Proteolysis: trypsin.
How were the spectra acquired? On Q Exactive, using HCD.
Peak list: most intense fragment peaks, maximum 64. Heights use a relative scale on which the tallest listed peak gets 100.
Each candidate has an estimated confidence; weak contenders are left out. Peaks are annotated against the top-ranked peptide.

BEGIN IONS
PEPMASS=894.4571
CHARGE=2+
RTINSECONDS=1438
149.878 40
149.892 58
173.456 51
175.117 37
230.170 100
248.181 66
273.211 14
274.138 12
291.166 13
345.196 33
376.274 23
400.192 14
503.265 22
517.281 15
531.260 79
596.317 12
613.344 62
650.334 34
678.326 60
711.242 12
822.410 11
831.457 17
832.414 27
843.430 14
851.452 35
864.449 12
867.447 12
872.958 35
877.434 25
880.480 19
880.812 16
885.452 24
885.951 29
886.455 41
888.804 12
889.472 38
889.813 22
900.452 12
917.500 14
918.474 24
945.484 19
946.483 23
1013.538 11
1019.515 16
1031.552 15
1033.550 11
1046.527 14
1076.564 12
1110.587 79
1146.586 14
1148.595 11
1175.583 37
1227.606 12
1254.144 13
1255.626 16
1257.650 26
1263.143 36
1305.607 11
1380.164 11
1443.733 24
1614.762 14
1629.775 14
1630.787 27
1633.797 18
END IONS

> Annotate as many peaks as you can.
y1 175.117
intact tag 230.170
b1 345.196
y3-NH3 400.192
a3 503.265
b3 531.260
y5-NH3 596.317
y5 613.344
a4 650.334
b4 678.326
b6 832.414
y7 843.430
precursor-H2O^2+ 885.452
precursor-NH3^2+ 885.951
precursor-NH3^2+ iso1 886.455
b7 945.484
y9 1013.538
b8 1046.527
y10 1110.587
b9 1175.583
y11 1257.650
y13 1443.733

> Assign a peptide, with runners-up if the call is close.
[TMT6plex]-DGEFPGITEPVNQR
Confidence: 99%
Other candidates: none

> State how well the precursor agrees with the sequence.
The calculated m/z comes out at 894.4599, for an error of -3.1 ppm.

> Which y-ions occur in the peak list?
y1, y5, y7, y9, y10, y11 and y13.

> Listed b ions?
b1, b3, b4, b6, b7, b8 and b9.